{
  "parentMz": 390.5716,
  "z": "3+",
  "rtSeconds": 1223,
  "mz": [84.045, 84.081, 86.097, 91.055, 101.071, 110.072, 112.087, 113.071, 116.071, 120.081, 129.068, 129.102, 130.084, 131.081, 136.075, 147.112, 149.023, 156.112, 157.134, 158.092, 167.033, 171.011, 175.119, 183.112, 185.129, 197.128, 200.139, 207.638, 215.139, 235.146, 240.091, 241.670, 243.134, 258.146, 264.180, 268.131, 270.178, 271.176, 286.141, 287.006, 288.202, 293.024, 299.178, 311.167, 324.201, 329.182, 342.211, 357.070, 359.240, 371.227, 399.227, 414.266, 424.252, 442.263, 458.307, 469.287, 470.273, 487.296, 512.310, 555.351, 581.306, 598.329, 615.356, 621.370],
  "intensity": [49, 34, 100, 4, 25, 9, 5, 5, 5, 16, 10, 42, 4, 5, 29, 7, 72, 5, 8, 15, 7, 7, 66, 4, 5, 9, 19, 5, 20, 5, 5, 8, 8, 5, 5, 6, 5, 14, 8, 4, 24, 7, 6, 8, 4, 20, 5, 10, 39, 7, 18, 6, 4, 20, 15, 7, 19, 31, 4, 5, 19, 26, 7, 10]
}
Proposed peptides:
* AKEILQQALR (99%)
Formula: C51H92N16O15
Mass error: +0.1 ppm
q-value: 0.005
Organism: Mus musculus
Neutral mass: 1168.693 Da
Residues whose order the peaks leave open: A1-K2
Identified fragments: 84.045 (imm. E-18) | 84.081 (imm. K-17) | 86.097 (imm. L/I) | 101.071 (imm. Q) | 112.087 (imm. R-17) | 157.134 (int AL-28) | 158.092 (y1-17) | 175.119 (y1) | 183.112 (b2-17) | 185.129 (int AL) | 200.139 (b2) | 215.139 (int EI-28) | 243.134 (int EI) | 258.146 (int KE) | 271.176 (y2-17) | 288.202 (y2) | 311.167 (b3-18) | 329.182 (b3) | 342.211 (b6^2) | 359.240 (y3) | 371.227 (int KEI) | 424.252 (b4-18) | 442.263 (b4) | 469.287 (y4-18) | 470.273 (y4-17) | 487.296 (y4) | 555.351 (b5) | 598.329 (y5-17) | 615.356 (y5)

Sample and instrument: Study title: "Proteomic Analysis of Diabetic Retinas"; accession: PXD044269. The sample originates from Mus musculus. Experimental condition: strain: C57BL/6J; material: retina; extract: global proteome (no glycan enrichment). The protease used was trypsin. Spectra from LTQ Orbitrap Velos, fragmentation method HCD.